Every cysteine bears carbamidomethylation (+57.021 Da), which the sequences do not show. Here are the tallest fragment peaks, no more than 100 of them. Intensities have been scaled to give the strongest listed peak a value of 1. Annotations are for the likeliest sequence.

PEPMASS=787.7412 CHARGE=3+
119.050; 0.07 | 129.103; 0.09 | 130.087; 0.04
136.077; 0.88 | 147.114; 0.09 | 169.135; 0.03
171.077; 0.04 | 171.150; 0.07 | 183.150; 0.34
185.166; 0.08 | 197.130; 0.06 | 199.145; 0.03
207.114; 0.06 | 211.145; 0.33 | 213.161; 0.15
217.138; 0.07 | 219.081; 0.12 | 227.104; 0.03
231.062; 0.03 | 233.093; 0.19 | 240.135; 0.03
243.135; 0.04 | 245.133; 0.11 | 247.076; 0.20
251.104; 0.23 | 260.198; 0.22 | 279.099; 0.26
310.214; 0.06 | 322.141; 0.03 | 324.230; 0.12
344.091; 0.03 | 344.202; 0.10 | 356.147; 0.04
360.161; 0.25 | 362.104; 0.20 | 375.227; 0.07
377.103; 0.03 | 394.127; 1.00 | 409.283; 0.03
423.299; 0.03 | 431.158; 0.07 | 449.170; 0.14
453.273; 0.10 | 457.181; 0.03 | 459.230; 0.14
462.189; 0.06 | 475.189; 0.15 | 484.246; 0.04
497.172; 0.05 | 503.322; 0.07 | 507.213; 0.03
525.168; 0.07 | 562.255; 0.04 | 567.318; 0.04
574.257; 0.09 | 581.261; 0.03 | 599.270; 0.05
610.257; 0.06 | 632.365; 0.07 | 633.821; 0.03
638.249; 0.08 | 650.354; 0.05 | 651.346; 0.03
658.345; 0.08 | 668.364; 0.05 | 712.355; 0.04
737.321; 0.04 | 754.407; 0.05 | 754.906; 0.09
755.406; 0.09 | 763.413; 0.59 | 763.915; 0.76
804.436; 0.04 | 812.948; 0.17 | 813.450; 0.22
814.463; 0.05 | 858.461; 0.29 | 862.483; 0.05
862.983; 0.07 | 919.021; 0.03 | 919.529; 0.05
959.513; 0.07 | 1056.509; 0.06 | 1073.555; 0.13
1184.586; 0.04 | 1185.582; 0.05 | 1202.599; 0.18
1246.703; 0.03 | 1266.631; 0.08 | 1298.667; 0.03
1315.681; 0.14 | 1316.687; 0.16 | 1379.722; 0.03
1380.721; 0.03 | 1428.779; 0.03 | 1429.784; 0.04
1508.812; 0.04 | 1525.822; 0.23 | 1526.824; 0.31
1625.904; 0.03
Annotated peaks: 147.114 [y1], 260.198 [y2], 375.227 [y3], 503.322 [y4], 632.365 [y5], 858.461 [y7], 959.513 [y8], 1073.555 [y9], 1202.599 [y10], 1315.681 [y11], 658.345 [y11^2], 1428.779 [y12], 1525.822 [y13], 763.413 [y13^2], 812.948 [y14^2], 862.483 [y15^2], 919.021 [y16^2], 279.099 [b2], 394.127 [b3], 525.168 [b4], 638.249 [b5], 737.321 [b6], 129.103 [y1-18], 130.087 [y1-17], 1184.586 [y10-18], 1298.667 [y11-17], 754.407 [y13-18^2], 754.906 [y13-17^2], 804.436 [y14-17^2], 251.104 [a2], 497.172 [a4], 610.257 [a5], 169.135 [internal VP-28], 171.150 [internal VV-28], 183.150 [internal PI-28], 185.166 [internal LV-28], 197.130 [internal VP], 199.145 [internal VV], 211.145 [internal PI], 213.161 [internal LV], 217.138 [internal ML-28], 219.081 [internal DM-28], 227.104 [internal PE], 231.062 [internal DD], 243.135 [internal IE], 245.133 [internal ML], 247.076 [internal DM], 310.214 [internal VPI], 324.230 [internal PII], 344.202 [internal MLV], 356.147 [internal PEE], 360.161 [internal DML], 362.104 [internal DDM], 409.283 [internal LVVP], 423.299 [internal VPII], 453.273 [internal PIIE], 459.230 [internal DMLV], 475.189 [internal DDML], 484.246 [internal PEEK], 567.318 [internal PIIEN], 599.270 [internal PEEKD], 668.364 [internal PIIENT], 712.355 [internal PEEKDL], 136.077 [immonium Y], 755.406 [y13-17^2 M+1], 763.915 [y13^2 M+1], 813.450 [y14^2 M+1], 862.983 [y15^2 M+1], 919.529 [y16^2 M+1], 1185.582 [y10-18 M+1], 1316.687 [y11 M+1], 1429.784 [y12 M+1], 1526.824 [y13 M+1]
Rank 1: YDDMLVVPIIENTPEEKDLK, 99%
Modifications: none; Monoisotopic mass: 2360.1821 Da; Precursor error: +8.3 ppm; Observed mass: 2360.202 Da; Residues whose order the peaks leave open: Y1-D2, P14-E15

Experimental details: Taxonomy: Homo sapiens. Proteolysis was carried out with trypsin. Acquired with HCD fragmentation.